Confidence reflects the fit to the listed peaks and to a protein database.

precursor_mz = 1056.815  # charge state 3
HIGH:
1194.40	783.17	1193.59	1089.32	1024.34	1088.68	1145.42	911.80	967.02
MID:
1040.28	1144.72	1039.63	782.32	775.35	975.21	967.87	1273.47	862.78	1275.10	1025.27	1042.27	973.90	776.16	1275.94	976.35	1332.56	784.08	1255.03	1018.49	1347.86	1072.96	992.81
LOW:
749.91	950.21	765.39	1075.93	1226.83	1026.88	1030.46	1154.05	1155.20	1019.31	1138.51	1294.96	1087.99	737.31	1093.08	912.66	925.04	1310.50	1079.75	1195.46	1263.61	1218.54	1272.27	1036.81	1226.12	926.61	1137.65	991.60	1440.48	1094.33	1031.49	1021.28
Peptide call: none found
Observed mass: 3167.423 Da

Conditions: The sample derives from Arabidopsis thaliana. Source instrument: LTQ Orbitrap. Fragment tolerance: 0.5 m/z.